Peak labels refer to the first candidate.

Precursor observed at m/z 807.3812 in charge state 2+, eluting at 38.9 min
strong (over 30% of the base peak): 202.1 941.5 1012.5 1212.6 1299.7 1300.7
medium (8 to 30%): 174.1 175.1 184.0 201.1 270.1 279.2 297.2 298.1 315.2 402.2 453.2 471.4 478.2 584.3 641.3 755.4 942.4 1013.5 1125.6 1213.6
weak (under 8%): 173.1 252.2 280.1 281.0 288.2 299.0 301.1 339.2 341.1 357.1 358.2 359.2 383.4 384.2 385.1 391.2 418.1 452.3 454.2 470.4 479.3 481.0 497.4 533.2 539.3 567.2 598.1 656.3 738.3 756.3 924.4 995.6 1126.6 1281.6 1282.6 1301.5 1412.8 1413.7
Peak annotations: y11 = 1299.7, y8 = 1012.5, y7 = 941.5, y11 13C = 1300.7, y10 = 1212.6, b2 = 202.1, y6 = 755.4, b3-H2O = 297.2, b3 = 315.2, y8 13C = 1013.5, y9 = 1125.6, y1 = 175.1, y7 13C = 942.4, y10 13C = 1213.6, a2 = 174.1, y4 = 478.2, b2-H2O = 184.0, b6-H2O = 584.3, y7²⁺ or b5-H2O = 471.4, b4 = 402.2, y5 = 641.3, y9 13C = 1126.6, y11-H2O = 1281.6, y12 = 1412.8, y6 13C = 756.3, y3 = 391.2, y6-NH3 = 738.3, b4-H2O = 384.2, y12 13C = 1413.7, y4 13C = 479.3, y7-NH3 = 924.4, b7-NH3 = 656.3
Leading candidate: NSISSLAWNYSTDR
Confidence: confident, 99%
Modified residues: none
Formula: C69H104N20O25
Calculated monoisotopic mass: 1612.7481 Da
Precursor mass error: -0.2 ppm
Bonds covered: 11 of 13
Order taken from the database: N1-S2, T12-D13

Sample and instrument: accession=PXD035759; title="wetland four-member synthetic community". Sample details: organism: Ruminiclostridium cellulolyticum + Desulfovibrio vulgaris + Methanospirillum hungatei + Methanosaeta concilii; strain: H10 + Hildenborough + JF-1 + GP6; material: cells (quad-culture cell pellet); medium: modified VM medium with 10 g/L cellulose. Enzyme: trypsin. Fragment spectra were generated by HCD and measured on LTQ Orbitrap Elite. Low-resolution MS/MS; allow 0.5 m/z on fragment masses.